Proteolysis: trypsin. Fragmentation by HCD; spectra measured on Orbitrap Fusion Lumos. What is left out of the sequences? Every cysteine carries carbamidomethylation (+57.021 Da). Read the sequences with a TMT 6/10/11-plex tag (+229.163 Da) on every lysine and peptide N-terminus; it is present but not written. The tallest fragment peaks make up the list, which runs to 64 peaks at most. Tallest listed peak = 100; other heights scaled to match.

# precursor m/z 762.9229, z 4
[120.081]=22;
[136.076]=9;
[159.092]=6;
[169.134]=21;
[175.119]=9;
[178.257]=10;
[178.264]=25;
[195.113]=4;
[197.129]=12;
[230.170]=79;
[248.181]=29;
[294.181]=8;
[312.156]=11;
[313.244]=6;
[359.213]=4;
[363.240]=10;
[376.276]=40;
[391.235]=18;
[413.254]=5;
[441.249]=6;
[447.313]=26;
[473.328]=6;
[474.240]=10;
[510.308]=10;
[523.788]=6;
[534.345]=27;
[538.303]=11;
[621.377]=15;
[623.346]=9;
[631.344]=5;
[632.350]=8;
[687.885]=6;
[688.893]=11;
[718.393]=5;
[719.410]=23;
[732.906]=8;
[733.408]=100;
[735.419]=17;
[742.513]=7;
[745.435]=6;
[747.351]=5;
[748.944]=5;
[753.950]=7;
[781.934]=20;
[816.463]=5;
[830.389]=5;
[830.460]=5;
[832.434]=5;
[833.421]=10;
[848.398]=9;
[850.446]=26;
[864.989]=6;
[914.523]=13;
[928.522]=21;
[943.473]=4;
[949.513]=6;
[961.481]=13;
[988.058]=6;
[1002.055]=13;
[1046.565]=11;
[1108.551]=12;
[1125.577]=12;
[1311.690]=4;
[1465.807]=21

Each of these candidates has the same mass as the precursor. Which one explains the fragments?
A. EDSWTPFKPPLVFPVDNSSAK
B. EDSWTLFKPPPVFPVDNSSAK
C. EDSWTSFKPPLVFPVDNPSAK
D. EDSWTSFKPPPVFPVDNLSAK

Answer: B

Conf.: 99%
Peaks accounted for:
ion	m/z
y1+	376.276
y2+	447.313
y3+	534.345
y4+	621.377
y5+	735.419
y6+	850.446
y7+	949.513
y8+	1046.565
y8++	523.788
b1+	359.213
b2+	474.240
b4+	747.351
b5+	848.398
b6+	961.481
b7+	1108.551
b8+	1465.807
b8++	733.408
b9++	781.934
b10++	830.460
b12++	928.522
b13++	1002.055
y5-NH3+	718.393
y6-H2O+	832.434
y6-NH3+	833.421
b5-H2O+	830.389
b6-H2O+	943.473
int(PV-CO)	169.134
int(PP)	195.113
int(PV)	197.129
int(PPV)	294.181
int(PVD)	312.156
int(PPPV)	391.235
int(PPVF)	441.249
int(PPPVF)	538.303
Imm-F	120.081
Imm-W	159.092
tag ion	230.170